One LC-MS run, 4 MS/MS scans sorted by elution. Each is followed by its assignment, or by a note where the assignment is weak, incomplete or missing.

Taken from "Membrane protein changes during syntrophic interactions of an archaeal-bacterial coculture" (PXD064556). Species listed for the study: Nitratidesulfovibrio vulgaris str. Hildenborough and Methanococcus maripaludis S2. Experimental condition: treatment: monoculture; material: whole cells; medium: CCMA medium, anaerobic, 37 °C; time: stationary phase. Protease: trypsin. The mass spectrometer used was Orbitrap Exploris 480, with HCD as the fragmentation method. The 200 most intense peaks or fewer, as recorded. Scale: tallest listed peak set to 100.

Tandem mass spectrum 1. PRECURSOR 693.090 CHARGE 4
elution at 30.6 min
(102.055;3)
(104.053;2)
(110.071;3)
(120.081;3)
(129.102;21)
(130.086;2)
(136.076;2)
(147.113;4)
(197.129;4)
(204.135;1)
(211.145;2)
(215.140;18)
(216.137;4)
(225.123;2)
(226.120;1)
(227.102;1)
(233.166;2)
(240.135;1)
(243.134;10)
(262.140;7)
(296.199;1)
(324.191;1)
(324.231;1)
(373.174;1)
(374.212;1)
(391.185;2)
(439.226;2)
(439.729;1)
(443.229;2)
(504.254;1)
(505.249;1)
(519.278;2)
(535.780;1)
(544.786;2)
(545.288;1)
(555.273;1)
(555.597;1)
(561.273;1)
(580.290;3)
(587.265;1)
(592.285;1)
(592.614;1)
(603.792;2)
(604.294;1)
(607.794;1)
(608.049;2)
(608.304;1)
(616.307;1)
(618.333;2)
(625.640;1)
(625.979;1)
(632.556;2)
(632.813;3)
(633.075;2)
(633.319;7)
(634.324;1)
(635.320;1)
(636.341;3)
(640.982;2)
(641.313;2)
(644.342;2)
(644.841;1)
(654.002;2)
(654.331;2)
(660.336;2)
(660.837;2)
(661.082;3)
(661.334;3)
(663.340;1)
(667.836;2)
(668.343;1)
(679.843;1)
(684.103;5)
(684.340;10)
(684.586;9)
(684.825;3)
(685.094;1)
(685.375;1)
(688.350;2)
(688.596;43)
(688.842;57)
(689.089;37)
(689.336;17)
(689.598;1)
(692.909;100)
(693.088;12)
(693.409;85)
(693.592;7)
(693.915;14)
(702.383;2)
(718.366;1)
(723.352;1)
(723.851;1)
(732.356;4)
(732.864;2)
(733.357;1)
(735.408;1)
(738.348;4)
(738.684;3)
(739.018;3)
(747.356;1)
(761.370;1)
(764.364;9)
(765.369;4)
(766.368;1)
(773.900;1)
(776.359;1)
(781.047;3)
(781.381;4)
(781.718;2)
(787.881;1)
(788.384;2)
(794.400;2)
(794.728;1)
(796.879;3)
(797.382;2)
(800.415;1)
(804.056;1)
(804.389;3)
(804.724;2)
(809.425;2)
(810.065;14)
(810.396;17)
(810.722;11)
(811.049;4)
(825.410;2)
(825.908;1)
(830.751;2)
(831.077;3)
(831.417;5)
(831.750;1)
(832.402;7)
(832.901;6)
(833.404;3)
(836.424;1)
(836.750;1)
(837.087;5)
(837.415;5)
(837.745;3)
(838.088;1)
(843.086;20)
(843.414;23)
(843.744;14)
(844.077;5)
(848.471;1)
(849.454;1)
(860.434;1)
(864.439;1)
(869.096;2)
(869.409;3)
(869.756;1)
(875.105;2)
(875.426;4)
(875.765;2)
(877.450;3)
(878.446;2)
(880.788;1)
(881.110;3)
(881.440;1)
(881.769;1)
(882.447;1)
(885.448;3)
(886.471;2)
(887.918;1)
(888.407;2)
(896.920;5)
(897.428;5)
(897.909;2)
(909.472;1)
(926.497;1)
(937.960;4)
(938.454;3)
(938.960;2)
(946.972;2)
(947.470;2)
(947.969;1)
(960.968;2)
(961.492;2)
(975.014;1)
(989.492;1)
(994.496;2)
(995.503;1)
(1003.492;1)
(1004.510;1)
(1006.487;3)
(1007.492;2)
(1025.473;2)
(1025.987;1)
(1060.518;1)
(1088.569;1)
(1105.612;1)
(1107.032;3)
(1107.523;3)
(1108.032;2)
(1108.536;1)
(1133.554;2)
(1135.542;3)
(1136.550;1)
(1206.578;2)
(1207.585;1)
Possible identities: no confident match

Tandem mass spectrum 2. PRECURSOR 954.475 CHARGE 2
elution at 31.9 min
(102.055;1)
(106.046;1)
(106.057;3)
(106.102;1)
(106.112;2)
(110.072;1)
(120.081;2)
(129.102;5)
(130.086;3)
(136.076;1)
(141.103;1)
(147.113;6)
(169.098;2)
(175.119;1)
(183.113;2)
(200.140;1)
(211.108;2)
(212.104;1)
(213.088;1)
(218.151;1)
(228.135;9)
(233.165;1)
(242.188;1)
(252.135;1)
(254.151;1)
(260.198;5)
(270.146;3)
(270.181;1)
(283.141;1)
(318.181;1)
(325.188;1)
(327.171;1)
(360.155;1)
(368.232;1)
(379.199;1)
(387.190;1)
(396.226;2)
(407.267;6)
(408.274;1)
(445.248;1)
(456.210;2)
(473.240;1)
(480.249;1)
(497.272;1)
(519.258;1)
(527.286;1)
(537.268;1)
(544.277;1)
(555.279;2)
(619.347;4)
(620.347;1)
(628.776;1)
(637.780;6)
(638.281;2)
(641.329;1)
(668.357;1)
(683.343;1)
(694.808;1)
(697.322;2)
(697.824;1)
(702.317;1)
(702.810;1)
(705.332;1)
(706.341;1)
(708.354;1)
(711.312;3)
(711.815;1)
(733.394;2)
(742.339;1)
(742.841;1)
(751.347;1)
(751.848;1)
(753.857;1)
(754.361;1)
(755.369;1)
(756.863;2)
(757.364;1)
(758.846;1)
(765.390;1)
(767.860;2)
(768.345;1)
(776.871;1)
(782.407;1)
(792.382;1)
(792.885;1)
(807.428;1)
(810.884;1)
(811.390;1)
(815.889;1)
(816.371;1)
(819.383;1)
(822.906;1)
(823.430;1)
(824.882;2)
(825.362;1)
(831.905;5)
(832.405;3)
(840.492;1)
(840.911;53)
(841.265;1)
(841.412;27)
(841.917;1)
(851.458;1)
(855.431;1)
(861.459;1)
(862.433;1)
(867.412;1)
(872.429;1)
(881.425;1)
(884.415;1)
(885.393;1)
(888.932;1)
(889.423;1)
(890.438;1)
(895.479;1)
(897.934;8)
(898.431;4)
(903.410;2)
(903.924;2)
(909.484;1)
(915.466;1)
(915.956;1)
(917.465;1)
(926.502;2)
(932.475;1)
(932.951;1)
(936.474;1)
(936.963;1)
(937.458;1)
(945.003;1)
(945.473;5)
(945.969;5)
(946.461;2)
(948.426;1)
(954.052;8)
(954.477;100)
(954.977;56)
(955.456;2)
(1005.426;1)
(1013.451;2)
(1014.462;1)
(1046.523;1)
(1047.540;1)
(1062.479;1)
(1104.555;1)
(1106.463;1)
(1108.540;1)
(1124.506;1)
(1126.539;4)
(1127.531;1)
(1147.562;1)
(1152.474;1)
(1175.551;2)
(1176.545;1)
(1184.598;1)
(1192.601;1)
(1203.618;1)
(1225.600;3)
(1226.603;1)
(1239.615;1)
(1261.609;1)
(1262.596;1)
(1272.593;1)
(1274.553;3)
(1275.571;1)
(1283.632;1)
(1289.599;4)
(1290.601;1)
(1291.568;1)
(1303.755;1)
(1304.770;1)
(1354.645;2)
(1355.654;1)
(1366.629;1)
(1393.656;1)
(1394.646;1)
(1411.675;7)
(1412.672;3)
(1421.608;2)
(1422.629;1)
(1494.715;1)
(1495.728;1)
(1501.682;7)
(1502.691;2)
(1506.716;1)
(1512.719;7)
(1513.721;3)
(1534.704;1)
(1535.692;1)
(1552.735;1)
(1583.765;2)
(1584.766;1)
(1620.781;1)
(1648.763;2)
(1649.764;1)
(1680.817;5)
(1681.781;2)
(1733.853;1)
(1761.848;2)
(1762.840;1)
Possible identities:
1. LNPATGEVLEENPDFLK with a sodium ion in place of a proton (+21.982 Da) (unlocalised) (0.90)
Peak annotations:
ion	m/z
y1	147.113
y2	260.198
y3	407.267
y5	619.347
y6	733.394
y7	862.433
y8	1013.451
y9	1126.539
y10	1225.600
y11	1354.645
y12	1411.675
y12^2+	706.341
y13	1512.719
y13^2+	756.863
y14	1583.765
y14^2+	792.382
y15	1680.817
y15^2+	840.911
y16^2+	897.934
b2	228.135
b3	325.188
b4	396.226
b5	497.272
b7	683.343
b8	782.407
b9	895.479
b10	1046.523
b11	1175.551
b12	1289.599
b14	1501.682
b15	1648.763
b16	1761.848
y1-H2O	129.102
y1-NH3	130.086
y2-H2O	242.188
y9-H2O	1108.540
y12-H2O	1393.656
y13-H2O	1494.715
y15-H2O^2+	831.905
y16-H2O^2+	888.932
y16-NH3^2+	889.423
b2-NH3	211.108
b4-NH3	379.199
b5-NH3	480.249
b6-NH3	537.268
b8-NH3	765.390
b12-NH3	1272.593
a2	200.140
a4	368.232
a11	1147.562
a12	1261.609
p-H2O^2+	945.473
p^2+	954.477
internal-PA-CO	141.103
internal-PA	169.098
internal-NP	212.104
internal-PD	213.088
internal-PAT-H2O	252.135
internal-PAT	270.146
internal-NPA	283.141
internal-PDF	360.155
internal-TGEV	387.190
internal-PATGE	456.210
internal-PDFL	473.240
internal-PATGEV	555.279
immonium E	102.055
immonium F	120.081
y3 isotope	408.274
y5 isotope	620.347
y13^2+ isotope	757.364
y14^2+ isotope	792.885
y15-H2O^2+ isotope	832.405
y15^2+ isotope	841.412
y15^2+ 2nd isotope	841.917
y16^2+ isotope	898.431
p-H2O^2+ isotope	945.969
p^2+ isotope	954.977
y8 isotope	1014.462
b11 isotope	1176.545
y10 isotope	1226.603
b12 isotope	1290.601
y11 isotope	1355.654
y12 isotope	1412.672
y13-H2O isotope	1495.728
b14 isotope	1502.691
y13 isotope	1513.721
y14 isotope	1584.766
b15 isotope	1649.764
b16 isotope	1762.840

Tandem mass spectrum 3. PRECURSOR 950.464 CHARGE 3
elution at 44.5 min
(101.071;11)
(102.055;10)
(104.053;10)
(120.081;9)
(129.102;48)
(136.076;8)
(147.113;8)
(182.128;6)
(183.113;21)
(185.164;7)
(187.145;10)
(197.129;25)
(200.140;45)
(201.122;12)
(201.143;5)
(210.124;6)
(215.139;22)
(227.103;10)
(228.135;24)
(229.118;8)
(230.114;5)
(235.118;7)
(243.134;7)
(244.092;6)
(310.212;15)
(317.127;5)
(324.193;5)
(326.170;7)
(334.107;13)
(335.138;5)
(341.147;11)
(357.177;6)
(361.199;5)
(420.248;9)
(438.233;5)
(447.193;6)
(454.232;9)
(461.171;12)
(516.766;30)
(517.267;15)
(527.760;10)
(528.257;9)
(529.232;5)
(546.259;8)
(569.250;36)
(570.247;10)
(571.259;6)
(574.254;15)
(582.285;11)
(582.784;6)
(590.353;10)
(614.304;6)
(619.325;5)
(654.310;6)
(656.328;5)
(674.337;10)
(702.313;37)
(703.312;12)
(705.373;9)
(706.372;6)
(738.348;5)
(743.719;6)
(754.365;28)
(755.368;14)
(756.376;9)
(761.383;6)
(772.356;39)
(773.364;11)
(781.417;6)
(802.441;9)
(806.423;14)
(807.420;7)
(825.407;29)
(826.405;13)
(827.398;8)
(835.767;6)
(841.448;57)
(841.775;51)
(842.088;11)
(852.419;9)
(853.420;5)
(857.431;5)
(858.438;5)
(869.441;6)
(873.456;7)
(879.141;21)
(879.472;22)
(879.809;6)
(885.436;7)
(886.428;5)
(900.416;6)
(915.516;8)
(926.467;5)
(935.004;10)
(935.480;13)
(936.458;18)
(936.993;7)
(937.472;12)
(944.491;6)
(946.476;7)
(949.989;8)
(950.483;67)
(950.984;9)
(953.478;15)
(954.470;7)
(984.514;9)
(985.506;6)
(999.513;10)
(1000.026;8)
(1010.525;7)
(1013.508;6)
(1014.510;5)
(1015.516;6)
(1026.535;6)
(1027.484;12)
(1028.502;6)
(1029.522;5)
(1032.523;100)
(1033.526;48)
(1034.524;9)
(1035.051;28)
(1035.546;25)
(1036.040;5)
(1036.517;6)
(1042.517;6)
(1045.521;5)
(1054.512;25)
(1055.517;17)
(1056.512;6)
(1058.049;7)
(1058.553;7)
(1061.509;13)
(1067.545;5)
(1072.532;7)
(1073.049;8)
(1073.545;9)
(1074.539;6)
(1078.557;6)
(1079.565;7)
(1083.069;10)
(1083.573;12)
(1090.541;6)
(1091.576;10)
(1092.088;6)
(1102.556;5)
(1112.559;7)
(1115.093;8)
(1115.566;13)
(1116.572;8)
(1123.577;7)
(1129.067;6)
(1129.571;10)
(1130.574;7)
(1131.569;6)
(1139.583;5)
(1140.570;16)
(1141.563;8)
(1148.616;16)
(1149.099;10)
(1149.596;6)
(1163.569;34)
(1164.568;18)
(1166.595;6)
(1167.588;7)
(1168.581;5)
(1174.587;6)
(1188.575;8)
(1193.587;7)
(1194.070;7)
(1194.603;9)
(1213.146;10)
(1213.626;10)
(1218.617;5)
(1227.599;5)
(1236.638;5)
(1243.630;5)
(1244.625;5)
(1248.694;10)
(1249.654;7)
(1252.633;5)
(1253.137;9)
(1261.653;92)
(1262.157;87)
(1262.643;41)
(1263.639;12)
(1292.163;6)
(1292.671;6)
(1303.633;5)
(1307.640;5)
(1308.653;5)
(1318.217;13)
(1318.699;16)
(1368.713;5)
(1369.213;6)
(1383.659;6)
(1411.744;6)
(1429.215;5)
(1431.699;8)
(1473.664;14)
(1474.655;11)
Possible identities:
1. MAEELQPDLISMDIVMPETDGITATK selected as M+1 (0.99)
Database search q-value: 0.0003
Peak annotations:
ion	m/z
y1	147.113
y4	420.248
y6	590.353
y7	705.373
y8	806.423
y9	935.480
y10	1032.523
y10^2+	516.766
y11	1163.569
y11^2+	582.285
y22^2+	1194.603
b4	461.171
b5	574.254
b6	702.313
b9	1027.484
b10	1140.570
b11	1227.599
b13	1473.664
y1-H2O	129.102
y10-NH3	1015.516
y21-H2O^2+	1129.067
y21-NH3^2+	1129.571
a5	546.259
internal-PDL	326.170
internal-SMD	334.107
internal-QPD	341.147
internal-ISMD	447.193
internal-LQPD	454.232
immonium Q	101.071
immonium E	102.055
immonium M	104.053
y10^2+ isotope	517.267
y11^2+ isotope	582.784
b6 isotope	703.312
y7 isotope	706.372
y8 isotope	807.420
y10 isotope	1033.526
y10 2nd isotope	1034.524
y11 isotope	1164.568

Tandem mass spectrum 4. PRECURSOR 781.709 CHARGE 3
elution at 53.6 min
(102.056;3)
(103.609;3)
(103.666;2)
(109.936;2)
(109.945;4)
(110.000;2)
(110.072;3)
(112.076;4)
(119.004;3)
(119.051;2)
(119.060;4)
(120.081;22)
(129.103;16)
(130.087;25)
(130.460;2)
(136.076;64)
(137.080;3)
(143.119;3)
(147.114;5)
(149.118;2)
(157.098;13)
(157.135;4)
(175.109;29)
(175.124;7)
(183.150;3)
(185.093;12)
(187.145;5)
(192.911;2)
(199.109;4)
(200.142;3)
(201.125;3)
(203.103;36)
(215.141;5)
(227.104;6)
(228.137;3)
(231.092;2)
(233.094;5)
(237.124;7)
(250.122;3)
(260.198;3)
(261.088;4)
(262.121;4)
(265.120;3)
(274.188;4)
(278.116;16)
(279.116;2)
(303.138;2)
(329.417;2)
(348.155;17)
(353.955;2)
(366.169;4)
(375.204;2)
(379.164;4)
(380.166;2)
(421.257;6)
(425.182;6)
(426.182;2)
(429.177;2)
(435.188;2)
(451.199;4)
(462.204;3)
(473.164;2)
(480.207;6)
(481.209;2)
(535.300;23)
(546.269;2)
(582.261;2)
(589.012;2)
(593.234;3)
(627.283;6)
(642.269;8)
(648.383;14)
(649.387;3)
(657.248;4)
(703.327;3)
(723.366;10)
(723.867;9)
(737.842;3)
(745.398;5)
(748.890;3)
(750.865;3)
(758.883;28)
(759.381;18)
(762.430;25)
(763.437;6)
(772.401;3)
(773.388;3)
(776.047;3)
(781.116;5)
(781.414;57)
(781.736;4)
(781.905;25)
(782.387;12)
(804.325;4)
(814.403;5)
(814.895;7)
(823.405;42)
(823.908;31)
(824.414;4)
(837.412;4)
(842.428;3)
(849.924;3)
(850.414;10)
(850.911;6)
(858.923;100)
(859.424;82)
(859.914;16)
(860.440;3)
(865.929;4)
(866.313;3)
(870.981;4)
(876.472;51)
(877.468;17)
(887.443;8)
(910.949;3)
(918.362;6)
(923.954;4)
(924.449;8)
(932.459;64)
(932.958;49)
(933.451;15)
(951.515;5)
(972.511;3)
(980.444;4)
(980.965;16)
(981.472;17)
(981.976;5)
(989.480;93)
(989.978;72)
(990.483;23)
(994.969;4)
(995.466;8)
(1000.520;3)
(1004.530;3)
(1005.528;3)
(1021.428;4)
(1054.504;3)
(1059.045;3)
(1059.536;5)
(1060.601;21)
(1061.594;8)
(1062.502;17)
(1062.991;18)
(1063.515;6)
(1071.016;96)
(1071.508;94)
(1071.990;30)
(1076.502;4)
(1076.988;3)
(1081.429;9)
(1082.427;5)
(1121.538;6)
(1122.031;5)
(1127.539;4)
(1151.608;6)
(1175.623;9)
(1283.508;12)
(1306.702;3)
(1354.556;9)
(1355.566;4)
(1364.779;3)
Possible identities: unidentified